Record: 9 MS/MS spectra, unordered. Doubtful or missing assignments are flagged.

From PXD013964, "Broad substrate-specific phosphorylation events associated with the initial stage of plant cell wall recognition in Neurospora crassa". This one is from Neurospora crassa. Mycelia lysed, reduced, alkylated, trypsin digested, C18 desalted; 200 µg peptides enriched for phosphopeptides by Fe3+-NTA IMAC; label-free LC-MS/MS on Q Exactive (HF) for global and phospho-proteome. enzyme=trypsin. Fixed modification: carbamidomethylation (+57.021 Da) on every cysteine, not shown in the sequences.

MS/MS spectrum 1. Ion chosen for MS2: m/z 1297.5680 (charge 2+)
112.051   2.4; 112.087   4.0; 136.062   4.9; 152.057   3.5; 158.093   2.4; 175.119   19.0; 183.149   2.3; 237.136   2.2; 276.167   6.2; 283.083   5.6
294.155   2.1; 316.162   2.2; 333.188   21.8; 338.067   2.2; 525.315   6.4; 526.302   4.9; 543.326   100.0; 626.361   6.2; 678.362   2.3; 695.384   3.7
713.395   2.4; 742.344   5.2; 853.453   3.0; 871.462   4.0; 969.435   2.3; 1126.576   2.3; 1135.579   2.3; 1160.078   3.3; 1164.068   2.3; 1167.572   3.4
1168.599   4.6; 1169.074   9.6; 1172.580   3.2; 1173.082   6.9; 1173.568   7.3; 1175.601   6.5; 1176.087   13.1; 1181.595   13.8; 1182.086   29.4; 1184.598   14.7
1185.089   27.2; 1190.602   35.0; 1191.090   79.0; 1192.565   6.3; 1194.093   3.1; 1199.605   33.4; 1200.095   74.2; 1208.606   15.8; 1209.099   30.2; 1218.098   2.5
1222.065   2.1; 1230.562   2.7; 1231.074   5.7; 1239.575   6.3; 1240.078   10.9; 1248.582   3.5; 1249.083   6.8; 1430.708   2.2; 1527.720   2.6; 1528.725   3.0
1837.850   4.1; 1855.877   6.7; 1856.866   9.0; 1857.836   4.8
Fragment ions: 112.09: immonium R-NH3; 158.09: y1-NH3; 175.12: y1; 276.17: y2; 316.16: y3-NH3; 333.19: y3; 525.32: y5-H2O; 526.30: y5-NH3; 543.33: y5; 626.36: y6-H3PO4; 713.40: y7-H3PO4; 742.34: b7; 871.46: y9-H3PO4; 969.44: y9; 1248.58: precursor-H3PO4^2; 1249.08: precursor-H3PO4^2 isotope; 1527.72: b15-H3PO4; 1528.73: b15-H3PO4 isotope
Best candidate: ENTSGPRPYAQTGVS(ph)GTST(ph)PIGTR
Estimated probability: 45%
Could also be: ENTSGPRPYAQT(ph)GVSGTST(ph)PIGTR 30%; ENT(ph)SGPRPYAQTGVSGTST(ph)PIGTR 5%; ENTS(ph)GPRPYAQTGVSGTST(ph)PIGTR 5%
Measured neutral mass: 2593.121 Da

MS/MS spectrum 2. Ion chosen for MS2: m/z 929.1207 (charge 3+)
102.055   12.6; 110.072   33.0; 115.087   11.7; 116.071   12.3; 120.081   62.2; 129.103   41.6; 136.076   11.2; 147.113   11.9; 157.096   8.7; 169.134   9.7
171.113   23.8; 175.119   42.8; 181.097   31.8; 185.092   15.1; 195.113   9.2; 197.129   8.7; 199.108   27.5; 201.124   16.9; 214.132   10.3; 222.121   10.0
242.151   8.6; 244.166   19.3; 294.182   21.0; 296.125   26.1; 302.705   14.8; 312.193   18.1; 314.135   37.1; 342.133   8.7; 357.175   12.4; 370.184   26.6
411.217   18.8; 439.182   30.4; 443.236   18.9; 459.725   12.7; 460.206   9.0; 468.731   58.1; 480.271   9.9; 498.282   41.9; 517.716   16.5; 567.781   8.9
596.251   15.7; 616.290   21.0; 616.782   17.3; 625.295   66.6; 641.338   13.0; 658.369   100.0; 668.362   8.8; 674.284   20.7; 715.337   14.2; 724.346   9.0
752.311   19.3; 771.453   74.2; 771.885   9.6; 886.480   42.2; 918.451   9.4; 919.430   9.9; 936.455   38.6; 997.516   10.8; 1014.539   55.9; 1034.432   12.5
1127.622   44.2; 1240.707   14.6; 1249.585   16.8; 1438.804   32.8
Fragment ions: 102.06: immonium E; 157.10: internal PS-CO; 171.11: internal PT-CO; 175.12: y1; 181.10: internal PT-H2O; 185.09: internal PS; 195.11: internal PP; 199.11: internal PT; 214.13: b2; 242.15: internal LQ; 294.18: internal PTL-H2O; 296.13: internal DPT-H2O; 312.19: internal PTL; 314.14: internal DPT; 342.13: internal PED; 357.18: internal LQD; 370.18: b4-H3PO4; 411.22: b8-H3PO4^2; 439.18: internal PPED; 460.21: b8^2; 468.73: b9-H3PO4^2; 498.28: b5-H3PO4; 517.72: b9^2; 567.78: b11-H3PO4^2; 596.25: b5; 625.30: b12-H3PO4^2; 641.34: y5-NH3; 658.37: y5; 668.36: internal PTLLQD; 674.28: b12^2; 724.35: b14-H3PO4^2; 771.45: y6; 886.48: y7; 936.46: b9-H3PO4; 997.52: y8-NH3; 1014.54: y8; 1034.43: b9; 1127.62: y9; 1240.71: y10; 1249.59: b22^2; 1438.80: y12
Best candidate: RGS(ph)SKPPEDPTDPTLLQDIPSWLR
Estimated probability: 55%
Could also be: RGSS(ph)KPPEDPTDPTLLQDIPSWLR 45%
Measured neutral mass: 2784.340 Da

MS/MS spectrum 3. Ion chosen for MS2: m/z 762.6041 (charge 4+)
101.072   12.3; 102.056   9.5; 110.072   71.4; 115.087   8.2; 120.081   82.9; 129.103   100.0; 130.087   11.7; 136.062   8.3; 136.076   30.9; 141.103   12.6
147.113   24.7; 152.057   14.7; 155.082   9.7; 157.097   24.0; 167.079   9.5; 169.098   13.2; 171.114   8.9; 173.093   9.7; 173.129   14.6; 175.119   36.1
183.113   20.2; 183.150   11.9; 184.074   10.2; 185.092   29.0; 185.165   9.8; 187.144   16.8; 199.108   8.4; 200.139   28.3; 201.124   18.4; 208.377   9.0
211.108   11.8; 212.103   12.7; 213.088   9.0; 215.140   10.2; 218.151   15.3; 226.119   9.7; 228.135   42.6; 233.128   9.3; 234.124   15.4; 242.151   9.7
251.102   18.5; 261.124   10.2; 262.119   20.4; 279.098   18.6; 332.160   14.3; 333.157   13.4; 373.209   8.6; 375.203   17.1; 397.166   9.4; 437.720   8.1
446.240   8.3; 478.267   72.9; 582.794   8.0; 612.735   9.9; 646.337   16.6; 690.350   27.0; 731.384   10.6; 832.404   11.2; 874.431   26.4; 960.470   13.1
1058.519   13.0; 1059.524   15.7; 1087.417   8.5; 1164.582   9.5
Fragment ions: 110.07: immonium H; 120.08: immonium F; 129.10: y1-H2O; 130.09: y1-NH3; 136.08: immonium Y; 147.11: y1; 155.08: internal PG; 157.10: internal PS-CO; 185.09: internal PS; 200.14: a2; 201.12: y2-NH3; 211.11: b2-NH3; 213.09: internal PD; 218.15: y2; 228.14: b2; 233.13: internal PY-CO; 234.12: internal NF-CO; 261.12: internal PY; 262.12: internal NF; 332.16: internal FPS; 333.16: internal NFA; 375.20: b3; 437.72: y8^2; 446.24: b4; 478.27: y4; 690.35: y6; 874.43: y8; 1058.52: y10; 1059.52: y10 isotope
Best candidate: INFAKPPSASNT(ph)PGHDGAFPSPSPDPYAK
Estimated probability: 50%
Could also be: INFAKPPSAS(ph)NTPGHDGAFPSPSPDPYAK 20%; INFAKPPS(ph)ASNTPGHDGAFPSPSPDPYAK 20%
Measured neutral mass: 3046.387 Da

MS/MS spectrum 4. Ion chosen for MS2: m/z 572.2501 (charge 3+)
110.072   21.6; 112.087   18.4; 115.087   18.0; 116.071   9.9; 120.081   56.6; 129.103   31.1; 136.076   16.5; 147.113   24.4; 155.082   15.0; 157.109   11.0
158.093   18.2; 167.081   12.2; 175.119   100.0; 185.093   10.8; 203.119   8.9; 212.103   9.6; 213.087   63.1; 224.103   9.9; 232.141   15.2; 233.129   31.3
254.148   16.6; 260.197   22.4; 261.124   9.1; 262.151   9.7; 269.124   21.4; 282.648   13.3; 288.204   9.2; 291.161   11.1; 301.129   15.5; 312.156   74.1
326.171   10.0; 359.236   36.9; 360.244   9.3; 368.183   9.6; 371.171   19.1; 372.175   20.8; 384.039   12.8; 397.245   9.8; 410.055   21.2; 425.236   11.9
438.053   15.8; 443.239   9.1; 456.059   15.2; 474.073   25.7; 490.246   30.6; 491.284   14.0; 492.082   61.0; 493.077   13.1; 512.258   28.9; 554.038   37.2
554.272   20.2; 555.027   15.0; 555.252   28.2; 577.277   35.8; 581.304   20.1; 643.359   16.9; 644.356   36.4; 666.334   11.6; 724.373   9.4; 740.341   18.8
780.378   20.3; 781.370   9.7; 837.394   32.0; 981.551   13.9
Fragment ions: 112.09: immonium R-NH3; 136.08: immonium Y; 157.11: y1-H2O; 158.09: b3^2; 175.12: y1; 269.12: internal PGN; 443.24: b4; 490.25: y4; 512.26: b5-H3PO4; 577.28: y5; 666.33: b7-H3PO4; 740.34: y6; 780.38: b8-H3PO4; 837.39: y7
Best candidate: RASQS(ph)PGNPYSPSMR
Estimated probability: 98%
Measured neutral mass: 1713.728 Da

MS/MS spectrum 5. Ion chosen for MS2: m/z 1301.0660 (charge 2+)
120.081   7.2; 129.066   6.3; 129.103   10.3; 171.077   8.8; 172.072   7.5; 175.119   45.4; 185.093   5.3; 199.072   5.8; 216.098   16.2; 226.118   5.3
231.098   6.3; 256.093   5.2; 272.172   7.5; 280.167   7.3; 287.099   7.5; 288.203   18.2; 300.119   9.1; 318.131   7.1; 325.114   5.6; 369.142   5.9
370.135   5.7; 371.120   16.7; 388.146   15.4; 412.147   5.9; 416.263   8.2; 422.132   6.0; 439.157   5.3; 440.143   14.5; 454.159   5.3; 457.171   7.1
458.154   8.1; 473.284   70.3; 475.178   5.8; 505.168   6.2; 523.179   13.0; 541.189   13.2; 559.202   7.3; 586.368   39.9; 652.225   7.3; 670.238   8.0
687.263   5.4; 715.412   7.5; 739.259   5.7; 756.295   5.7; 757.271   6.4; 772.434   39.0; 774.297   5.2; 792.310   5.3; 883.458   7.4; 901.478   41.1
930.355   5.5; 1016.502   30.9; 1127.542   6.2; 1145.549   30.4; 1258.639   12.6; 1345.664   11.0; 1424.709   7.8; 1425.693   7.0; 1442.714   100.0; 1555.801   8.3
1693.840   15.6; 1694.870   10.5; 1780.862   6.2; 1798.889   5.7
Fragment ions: 172.07: internal NG; 175.12: y1; 185.09: internal PS; 199.07: b2-NH3; 216.10: b2; 231.10: internal TE; 256.09: b3-NH3; 287.10: internal NGD; 288.20: y2; 300.12: internal STE-H2O; 318.13: internal STE; 370.14: b4-H2O; 371.12: b4-NH3; 388.15: b4; 416.26: y3; 457.17: b5-H2O; 458.15: b5-NH3; 473.28: y4; 475.18: b5; 559.20: b6-NH3; 586.37: y5; 687.26: b7-H2O; 715.41: y6; 772.43: y7; 774.30: b8-H2O; 792.31: b8; 883.46: y8-H2O; 901.48: y8; 1016.50: y9; 1127.54: y10-H2O; 1145.55: y10; 1258.64: y11; 1345.66: y12; 1424.71: y13-H2O; 1425.69: y13-NH3; 1442.71: y13; 1555.80: y14; 1798.89: y17-H3PO4
Best candidate: TNGDSTESS(ph)SLPSLEDEGEIGQLR
Estimated probability: 40%
Could also be: TNGDSTESSS(ph)LPSLEDEGEIGQLR 30%; TNGDSTES(ph)SSLPSLEDEGEIGQLR 25%
Measured neutral mass: 2600.117 Da

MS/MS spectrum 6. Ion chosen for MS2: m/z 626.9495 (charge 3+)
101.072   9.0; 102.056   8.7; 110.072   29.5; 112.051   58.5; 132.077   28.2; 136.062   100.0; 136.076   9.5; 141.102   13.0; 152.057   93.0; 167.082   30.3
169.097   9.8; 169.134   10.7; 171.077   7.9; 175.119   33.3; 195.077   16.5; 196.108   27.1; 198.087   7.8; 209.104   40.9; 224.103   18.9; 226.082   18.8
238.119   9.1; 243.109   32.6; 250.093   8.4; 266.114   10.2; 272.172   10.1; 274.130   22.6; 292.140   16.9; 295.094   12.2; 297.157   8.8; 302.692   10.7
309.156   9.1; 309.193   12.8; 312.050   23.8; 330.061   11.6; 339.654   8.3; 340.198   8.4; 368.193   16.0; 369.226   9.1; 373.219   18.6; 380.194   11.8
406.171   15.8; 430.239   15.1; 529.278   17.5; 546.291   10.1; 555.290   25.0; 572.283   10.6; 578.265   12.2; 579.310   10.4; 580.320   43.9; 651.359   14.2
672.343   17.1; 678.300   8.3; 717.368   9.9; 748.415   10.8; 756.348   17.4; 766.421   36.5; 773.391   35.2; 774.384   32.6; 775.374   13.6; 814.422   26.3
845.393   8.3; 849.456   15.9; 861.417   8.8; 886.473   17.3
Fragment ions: 101.07: a2; 102.06: immonium E; 175.12: y1; 198.09: b3-H3PO4; 297.16: b4-H3PO4; 368.19: b5-H3PO4; 529.28: y6-NH3; 717.37: y9; 774.38: y10; 861.42: y11
Best candidate: AGS(ph)VAPPASEASGGGGGGAVSR
Estimated probability: 65%
Could also be: AGSVAPPAS(ph)EASGGGGGGAVSR 20%
Measured neutral mass: 1877.827 Da

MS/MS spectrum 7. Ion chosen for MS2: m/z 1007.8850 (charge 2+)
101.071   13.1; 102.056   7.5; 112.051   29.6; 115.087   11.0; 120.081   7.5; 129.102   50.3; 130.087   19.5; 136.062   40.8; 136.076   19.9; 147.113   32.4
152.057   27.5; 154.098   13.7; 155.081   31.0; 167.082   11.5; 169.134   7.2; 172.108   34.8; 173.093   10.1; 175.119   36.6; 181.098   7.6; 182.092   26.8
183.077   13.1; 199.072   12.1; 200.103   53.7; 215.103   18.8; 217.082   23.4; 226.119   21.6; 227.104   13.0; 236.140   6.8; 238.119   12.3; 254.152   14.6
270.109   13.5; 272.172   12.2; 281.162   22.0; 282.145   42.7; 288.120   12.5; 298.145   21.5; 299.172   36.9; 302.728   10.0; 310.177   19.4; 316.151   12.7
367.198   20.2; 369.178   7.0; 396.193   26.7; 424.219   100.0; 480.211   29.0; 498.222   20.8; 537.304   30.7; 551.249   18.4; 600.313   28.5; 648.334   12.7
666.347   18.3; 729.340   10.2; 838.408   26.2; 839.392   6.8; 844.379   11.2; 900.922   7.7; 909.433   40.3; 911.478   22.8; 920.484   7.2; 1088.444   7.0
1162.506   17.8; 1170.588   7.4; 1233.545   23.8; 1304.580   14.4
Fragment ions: 101.07: a1; 102.06: immonium E; 129.10: y1-H2O; 130.09: y1-NH3; 136.08: immonium Y; 147.11: y1; 155.08: internal TA-H2O; 172.11: a2; 173.09: internal TA; 182.09: b2-H2O; 183.08: b2-NH3; 199.07: internal DT-H2O; 200.10: b2; 215.10: internal VD; 217.08: internal DT; 270.11: internal DTA-H2O; 281.16: b3-H2O; 282.15: b3-NH3; 288.12: internal DTA; 299.17: b3; 310.18: y2; 316.15: internal VDT; 367.20: y3; 396.19: b4-H2O; 424.22: y4; 498.22: b5-NH3; 537.30: y5; 648.33: y6-H2O; 666.35: y6; 909.43: y9
Best candidate: QAVDTAAS(ph)S(ph)DAGDEIGGYK
Estimated probability: 85%
Could also be: QAVDT(ph)AAS(ph)SDAGDEIGGYK 10%; QAVDT(ph)AASS(ph)DAGDEIGGYK 5%
Measured neutral mass: 2013.755 Da

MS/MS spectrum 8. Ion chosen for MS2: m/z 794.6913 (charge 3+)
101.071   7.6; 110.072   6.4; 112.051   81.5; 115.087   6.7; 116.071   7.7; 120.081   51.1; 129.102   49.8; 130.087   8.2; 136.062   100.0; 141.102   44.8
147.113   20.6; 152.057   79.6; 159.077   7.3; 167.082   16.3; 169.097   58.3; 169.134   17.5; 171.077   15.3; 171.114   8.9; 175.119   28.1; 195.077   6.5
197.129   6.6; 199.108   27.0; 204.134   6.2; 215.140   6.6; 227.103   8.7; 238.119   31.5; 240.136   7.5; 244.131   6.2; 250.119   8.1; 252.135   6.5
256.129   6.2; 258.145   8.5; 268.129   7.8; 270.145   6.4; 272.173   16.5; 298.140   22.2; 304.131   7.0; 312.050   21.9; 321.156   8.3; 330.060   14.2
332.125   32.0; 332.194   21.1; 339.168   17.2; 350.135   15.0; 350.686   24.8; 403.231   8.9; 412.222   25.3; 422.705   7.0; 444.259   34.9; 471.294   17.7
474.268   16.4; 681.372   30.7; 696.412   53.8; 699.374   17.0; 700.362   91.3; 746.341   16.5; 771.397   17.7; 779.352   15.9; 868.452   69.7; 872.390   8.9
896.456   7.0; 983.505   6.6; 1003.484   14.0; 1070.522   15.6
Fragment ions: 129.10: y1-H2O; 130.09: y1-NH3; 147.11: y1; 204.13: y2; 238.12: internal PAS-H2O; 244.13: y3-NH3; 252.14: internal TPA-H2O; 256.13: internal PAS; 270.15: internal TPA; 298.14: internal APE; 304.13: b5^2; 332.19: y4; 350.69: y8^2; 403.23: y5; 412.22: b4-H3PO4; 474.27: y6; 700.36: y8; 771.40: y9; 868.45: y10; 872.39: b8-H3PO4
Best candidate: KAET(ph)PS(ph)PVSTPASTPAPEAAAGGK
Estimated probability: 30%
Could also be: KAET(ph)PSPVST(ph)PASTPAPEAAAGGK 15%; KAETPS(ph)PVST(ph)PASTPAPEAAAGGK 10%; KAET(ph)PSPVSTPAST(ph)PAPEAAAGGK 5%
Measured neutral mass: 2381.052 Da

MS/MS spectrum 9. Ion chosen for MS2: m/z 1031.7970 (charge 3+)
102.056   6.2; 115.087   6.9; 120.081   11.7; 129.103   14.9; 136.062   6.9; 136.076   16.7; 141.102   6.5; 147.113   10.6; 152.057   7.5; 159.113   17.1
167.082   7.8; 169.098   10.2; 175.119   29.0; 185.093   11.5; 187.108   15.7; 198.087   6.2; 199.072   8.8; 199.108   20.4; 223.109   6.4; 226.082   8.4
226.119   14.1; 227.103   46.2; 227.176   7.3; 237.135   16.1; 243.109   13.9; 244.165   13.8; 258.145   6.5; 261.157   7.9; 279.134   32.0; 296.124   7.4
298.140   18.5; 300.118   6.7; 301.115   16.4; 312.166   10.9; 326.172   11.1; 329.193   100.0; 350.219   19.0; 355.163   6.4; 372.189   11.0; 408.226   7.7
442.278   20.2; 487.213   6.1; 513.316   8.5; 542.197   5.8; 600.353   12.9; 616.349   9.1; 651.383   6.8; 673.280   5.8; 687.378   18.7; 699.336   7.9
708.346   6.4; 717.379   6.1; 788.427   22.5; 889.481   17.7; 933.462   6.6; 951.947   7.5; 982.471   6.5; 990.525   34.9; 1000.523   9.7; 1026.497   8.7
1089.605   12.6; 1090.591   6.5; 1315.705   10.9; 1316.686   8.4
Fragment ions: 102.06: immonium E; 129.10: y1-H2O; 147.11: y1; 237.14: b2; 261.16: y2; 350.22: b3; 372.19: y3-NH3; 708.35: y15-H3PO4^2; 788.43: y8
Best candidate: VHLVGDSNSNSGSASPAPEAS(ph)SSSATGGIQNK
Estimated probability: 30%
Could also be: VHLVGDSNSNSGSASPAPEASS(ph)SSATGGIQNK 25%; VHLVGDSNSNSGSASPAPEASSS(ph)SATGGIQNK 10%; VHLVGDSNSNSGSASPAPEASSSS(ph)ATGGIQNK 10%
Measured neutral mass: 3092.369 Da